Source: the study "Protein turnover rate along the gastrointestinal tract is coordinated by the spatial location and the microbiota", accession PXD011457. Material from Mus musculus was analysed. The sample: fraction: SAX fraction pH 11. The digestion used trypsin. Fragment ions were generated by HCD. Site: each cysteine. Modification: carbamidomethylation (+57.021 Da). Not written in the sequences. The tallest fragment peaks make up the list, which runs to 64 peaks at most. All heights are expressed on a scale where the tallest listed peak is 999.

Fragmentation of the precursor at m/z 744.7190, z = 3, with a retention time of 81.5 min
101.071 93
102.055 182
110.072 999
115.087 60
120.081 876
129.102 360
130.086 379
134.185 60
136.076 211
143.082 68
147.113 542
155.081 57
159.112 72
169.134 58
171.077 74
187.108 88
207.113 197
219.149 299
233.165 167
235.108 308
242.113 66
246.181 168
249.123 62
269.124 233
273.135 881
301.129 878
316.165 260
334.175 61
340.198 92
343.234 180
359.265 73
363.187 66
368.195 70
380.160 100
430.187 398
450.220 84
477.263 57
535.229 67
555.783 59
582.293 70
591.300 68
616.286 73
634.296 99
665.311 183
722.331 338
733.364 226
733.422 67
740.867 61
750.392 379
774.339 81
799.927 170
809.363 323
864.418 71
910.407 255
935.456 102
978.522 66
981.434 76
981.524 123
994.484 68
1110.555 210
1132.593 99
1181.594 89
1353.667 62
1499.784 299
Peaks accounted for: 147.11 is y(1), 246.18 is y(2), 359.27 is y(3), 1132.59 is y(11), 1499.78 is y(15), 750.39 is y(15) 2+, 799.93 is y(16) 2+, 301.13 is b(2), 535.23 is b(4), 634.30 is b(5), 733.36 is b(6), 129.10 is y(1)-H2O, 130.09 is y(1)-NH3, 316.17 is y(6)-NH3 2+, 430.19 is b(3)-H2O, 616.29 is b(5)-H2O, 273.14 is a(2), 155.08 is PG internal, 159.11 is SV-CO internal, 187.11 is SV internal, 207.11 is FS-CO internal, 235.11 is FS internal, 269.12 is PGN internal, 368.20 is VPGN internal, 110.07 is imm. H, 120.08 is imm. F, 136.08 is imm. Y
Plausible peptides:
- HYFSVVPGNVGSSPRSSDLVK | 90%
Modified residues: none
Chemical formula: C99H154N28O31
Calculated mass: 2231.1335 Da
Mass error: +0.8 ppm
Intensity explained: 67%
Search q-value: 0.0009
Observed mass: 2231.135 Da
Stretches of unproven order: H1-Y2, F3-S4, P7-V10, G11-D18
Looks chimeric with: VFSVRGTSFEAAATSGGSASSEK (3+, m/z 745.03): 334.18 is b(3), 363.19 is y(3), 450.22 is y(4), 665.31 is y(7), 722.33 is y(8), 809.36 is y(9), 910.41 is y(10), 1110.56 is b(10), 1181.59 is b(11)